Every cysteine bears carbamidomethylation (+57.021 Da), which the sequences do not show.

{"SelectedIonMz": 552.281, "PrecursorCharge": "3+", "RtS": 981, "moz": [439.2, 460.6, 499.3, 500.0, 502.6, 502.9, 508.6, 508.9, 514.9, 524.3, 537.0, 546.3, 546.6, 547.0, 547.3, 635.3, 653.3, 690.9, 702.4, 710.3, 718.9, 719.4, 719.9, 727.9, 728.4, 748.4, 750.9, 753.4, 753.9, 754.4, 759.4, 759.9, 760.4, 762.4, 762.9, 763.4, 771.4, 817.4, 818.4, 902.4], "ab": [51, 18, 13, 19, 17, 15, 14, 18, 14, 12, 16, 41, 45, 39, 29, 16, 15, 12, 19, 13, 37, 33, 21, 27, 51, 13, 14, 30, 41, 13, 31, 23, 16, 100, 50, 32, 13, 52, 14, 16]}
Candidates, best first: {"HDWITGKNRPSSGSL": 0.99}
Modified residues: none
Protein's organism: Homo sapiens
Neutral mass: 1653.821 Da
Residues the ladder does not order: D2-W3, I4-T5, N8-G13
Matched peaks:
| m/z | ion |
|---|---|
| 817.4 | y8 |
| 759.4 | y14++ |
| 439.2 | b3 |
| 653.3 | b5 |
| 710.3 | b6 |
| 718.9 | b13++ |
| 762.4 | b14++ |
| 635.3 | b5-H2O |
| 546.6 | precursor-H2O+++ |
| 818.4 | y8 isotope |

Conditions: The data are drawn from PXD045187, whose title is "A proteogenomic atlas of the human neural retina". The sample comes from Homo sapiens. Sample details: material: neural retina; clinical group: healthy (no visual impairment). The proteins were cleaved with chymotrypsin. The spectra were recorded on timsTOF Pro 2. Expect fragment mass errors of up to 0.5 m/z.